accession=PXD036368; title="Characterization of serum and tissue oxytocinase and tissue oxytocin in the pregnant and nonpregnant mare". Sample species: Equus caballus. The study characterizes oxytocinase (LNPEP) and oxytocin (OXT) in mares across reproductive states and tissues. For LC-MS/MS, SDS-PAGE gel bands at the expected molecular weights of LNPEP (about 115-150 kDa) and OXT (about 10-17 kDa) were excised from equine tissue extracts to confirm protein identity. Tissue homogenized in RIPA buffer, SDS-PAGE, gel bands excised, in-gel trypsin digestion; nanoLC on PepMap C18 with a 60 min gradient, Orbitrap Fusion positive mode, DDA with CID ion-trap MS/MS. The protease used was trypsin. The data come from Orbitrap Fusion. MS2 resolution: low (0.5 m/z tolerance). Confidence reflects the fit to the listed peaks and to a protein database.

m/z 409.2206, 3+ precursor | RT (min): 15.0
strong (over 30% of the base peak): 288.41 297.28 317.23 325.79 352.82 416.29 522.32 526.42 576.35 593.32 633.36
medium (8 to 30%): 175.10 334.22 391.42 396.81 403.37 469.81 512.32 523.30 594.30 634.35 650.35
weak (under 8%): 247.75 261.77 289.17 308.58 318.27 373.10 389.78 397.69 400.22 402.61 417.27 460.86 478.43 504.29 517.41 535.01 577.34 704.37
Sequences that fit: {"HLGTLAGC(+57.02)QIR": "99%"}
PTMs: carbamidomethylation on C8
Calculated mass: 1224.6397 Da
Mass error: +0.2 ppm
Share of listed intensity explained: 89%
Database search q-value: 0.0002
Precursor neutral mass: 1224.640 Da
Order not fixed by the main ion series: H1-L5
Peak annotations: 175.10 = y1; 261.77 = b5++; 288.41 = y2 or b6-H2O++; 297.28 = b6++; 317.23 = y5++; 325.79 = b7++; 352.82 = y6++; 396.81 = b8-H2O++; 403.37 = p-H2O+++; 416.29 = y3; 417.27 = y3 iso1; 460.86 = b9-H2O++; 469.81 = b9++; 504.29 = b5-H2O; 517.41 = b10-H2O++; 522.32 = b5; 523.30 = b5 iso1; 526.42 = b10++; 576.35 = y4; 577.34 = y4 iso1; 593.32 = b6; 594.30 = b6 iso1; 633.36 = y5; 634.35 = y5 iso1; 650.35 = b7; 704.37 = y6